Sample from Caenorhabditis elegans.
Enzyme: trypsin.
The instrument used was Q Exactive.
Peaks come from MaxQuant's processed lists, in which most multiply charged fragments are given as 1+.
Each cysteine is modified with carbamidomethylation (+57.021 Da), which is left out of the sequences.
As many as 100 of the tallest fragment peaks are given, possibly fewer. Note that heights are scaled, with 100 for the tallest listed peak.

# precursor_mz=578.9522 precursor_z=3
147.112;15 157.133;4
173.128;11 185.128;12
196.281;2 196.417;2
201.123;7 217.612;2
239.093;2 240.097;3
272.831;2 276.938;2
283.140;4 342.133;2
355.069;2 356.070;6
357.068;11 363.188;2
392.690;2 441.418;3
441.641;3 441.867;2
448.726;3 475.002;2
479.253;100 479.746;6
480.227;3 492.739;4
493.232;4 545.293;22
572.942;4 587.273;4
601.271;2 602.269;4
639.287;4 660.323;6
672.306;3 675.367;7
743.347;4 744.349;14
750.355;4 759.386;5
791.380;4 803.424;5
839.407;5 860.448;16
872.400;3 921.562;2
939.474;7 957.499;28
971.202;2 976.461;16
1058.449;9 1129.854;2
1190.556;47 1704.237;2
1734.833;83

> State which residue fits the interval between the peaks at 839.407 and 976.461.
With a residue mass of 137.059, histidine (H) matches the gap of 137.054.

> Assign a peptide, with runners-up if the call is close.
1) [Gln->pyro-Glu]-QQENRISHVDPETAK (prob. 99%)

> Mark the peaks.
147.112 is y1 | 545.293 is y5 | 660.323 is y6 | 759.386 is y7 | 448.726 is y8²⁺ | 240.097 is b2 | 639.287 is b5 | 839.407 is b7 | 976.461 is b8 | 1190.556 is b10 | 201.123 is y2-NH3 | 480.227 is b8-NH3²⁺ | 587.273 is b10-NH3²⁺ | 750.355 is b13-H2O²⁺ | 572.942 is parent-H2O³⁺ | 1734.833 is parent

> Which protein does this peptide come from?
Cyclin-dependent kinase 11.1 (cdk-11.1, Q09437), residues 679 to 693.